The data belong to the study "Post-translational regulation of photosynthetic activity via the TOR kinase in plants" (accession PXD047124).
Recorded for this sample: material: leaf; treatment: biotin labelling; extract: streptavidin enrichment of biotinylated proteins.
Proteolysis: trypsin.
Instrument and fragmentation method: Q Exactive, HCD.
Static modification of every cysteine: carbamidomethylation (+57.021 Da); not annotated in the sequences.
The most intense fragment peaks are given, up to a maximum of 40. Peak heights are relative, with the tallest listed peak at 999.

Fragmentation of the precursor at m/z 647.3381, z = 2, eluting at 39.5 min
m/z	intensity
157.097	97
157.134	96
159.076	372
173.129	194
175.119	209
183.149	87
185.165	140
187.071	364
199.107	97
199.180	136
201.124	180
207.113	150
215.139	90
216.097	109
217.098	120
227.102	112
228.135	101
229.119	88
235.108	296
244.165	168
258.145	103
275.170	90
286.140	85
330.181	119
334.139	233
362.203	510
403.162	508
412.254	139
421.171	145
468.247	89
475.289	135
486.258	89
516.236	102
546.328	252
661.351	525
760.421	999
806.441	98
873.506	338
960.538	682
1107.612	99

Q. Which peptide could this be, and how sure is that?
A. DAFSIVDAISQK
Match probability: 99%

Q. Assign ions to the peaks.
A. 159.076 -> a2; 173.129 -> int SI-CO; 187.071 -> b2; 201.124 -> int SI; 207.113 -> int FS-CO; 216.097 -> int SQ; 217.098 -> int FS-H2O; 235.108 -> int FS; 258.145 -> y2-NH3; 275.170 -> y2; 286.140 -> int VDA; 334.139 -> b3; 362.203 -> y3; 403.162 -> b4-H2O; 421.171 -> b4; 475.289 -> y4; 546.328 -> y5; 661.351 -> y6; 760.421 -> y7; 873.506 -> y8; 960.538 -> y9; 1107.612 -> y10

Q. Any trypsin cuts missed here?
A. The peptide contains none.